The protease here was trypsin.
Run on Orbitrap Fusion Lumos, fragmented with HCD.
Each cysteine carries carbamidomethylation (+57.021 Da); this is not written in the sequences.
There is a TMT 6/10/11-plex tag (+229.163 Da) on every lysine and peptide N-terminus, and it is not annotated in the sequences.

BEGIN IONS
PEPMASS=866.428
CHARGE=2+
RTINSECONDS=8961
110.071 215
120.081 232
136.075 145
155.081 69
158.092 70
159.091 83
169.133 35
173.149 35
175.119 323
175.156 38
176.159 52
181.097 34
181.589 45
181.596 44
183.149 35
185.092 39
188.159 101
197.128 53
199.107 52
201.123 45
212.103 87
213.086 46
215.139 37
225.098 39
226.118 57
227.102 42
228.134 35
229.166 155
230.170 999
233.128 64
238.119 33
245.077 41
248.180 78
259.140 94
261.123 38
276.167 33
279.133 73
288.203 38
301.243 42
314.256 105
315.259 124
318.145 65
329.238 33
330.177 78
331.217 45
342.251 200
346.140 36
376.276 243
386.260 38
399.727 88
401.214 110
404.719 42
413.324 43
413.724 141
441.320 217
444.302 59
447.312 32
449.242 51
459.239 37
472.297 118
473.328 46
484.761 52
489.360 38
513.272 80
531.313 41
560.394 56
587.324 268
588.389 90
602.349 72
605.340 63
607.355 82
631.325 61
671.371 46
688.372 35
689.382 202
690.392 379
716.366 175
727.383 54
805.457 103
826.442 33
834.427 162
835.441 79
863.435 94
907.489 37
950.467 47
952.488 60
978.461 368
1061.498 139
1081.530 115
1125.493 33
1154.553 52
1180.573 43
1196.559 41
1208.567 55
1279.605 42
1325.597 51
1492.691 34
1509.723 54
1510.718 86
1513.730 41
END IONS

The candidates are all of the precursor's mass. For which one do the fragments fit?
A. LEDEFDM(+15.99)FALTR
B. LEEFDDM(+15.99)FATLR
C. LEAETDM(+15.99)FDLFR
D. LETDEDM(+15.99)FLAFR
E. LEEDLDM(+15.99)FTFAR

A, i.e. LEDEFDM(+15.99)FALTR. Count the b and y ions that match: 9 for A, 7 for B, 2 for C, 3 for D and 3 for E.

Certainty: confident, 99%
Fragment annotation:
- 230.170: tag ion
- 690.392: y6-CH4SO
- 978.461: b6
- 175.119: y1
- 587.324: b3
- 120.081: imm. F
- 716.366: b4
- 834.427: p-CH4SO²⁺
- 1061.498: b7-CH4SO
- 315.259: a1
- 472.297: b2
- 1081.530: y9-CH4SO
- 259.140: y2-NH3
- 863.435: b5
- 607.355: y5
- 835.441: a5
- 158.092: y1-NH3
- 952.488: y8-CH4SO
- 444.302: a2
- 1208.567: b8-CH4SO
- 1325.597: b9-H2O
- 950.467: a6
- 1279.605: b9-CH4SO
- 1196.559: y10-CH4SO
- 688.372: a4
- 1125.493: b7
- 276.167: y2